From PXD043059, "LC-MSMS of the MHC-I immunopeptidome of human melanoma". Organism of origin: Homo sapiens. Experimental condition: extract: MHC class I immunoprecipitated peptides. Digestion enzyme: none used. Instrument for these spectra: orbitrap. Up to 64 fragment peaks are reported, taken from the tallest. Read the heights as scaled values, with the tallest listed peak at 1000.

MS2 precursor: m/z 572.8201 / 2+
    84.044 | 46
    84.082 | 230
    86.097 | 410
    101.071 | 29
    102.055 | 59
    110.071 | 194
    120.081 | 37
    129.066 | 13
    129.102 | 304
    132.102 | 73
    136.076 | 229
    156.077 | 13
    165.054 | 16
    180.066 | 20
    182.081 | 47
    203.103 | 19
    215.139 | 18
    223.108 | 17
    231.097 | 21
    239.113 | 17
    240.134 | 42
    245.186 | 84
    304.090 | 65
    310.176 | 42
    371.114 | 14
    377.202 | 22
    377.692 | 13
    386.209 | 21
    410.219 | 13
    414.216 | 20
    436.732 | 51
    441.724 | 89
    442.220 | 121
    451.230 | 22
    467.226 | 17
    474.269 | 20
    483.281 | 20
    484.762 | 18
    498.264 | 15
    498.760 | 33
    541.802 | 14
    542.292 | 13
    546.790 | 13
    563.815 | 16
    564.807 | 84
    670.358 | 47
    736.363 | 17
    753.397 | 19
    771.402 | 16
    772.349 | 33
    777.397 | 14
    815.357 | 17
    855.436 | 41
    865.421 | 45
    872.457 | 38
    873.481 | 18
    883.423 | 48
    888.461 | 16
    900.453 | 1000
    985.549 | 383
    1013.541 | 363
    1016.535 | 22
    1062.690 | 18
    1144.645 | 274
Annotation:
y1 +L: 132.102
y2 +I: 245.186
y8: 1016.535
b5: 670.358
b6 +T: 771.402
b6²⁺: 386.209
b7 +E: 900.453
b8 +I: 1013.541
b2-NH3: 240.134
b6-H2O: 753.397
b6-H2O²⁺: 377.202
b6-NH3²⁺: 377.692
b7-NH3: 883.423
b7-H2O²⁺: 441.724
b7-NH3²⁺: 442.220
b8-H2O²⁺: 498.264
b8-NH3²⁺: 498.760
a7: 872.457
precursor-H2O²⁺: 563.815
int TE-CO: 203.103
int TE: 231.097
imm. E-H2O: 84.044
imm. K-NH3: 84.082
imm. L/I: 86.097
imm. Q: 101.071
imm. E: 102.055
Possible peptides:
  KQREQTEIL [0.99]
Modifications: none
Molecular formula: C48H85N15O17
Calculated monoisotopic mass: 1143.6248 Da
Intensity explained: 56%
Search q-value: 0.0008
Protein match: Zinc finger CCCH domain-containing protein 13 (ZC3H13, Q5T200)
Organism: Homo sapiens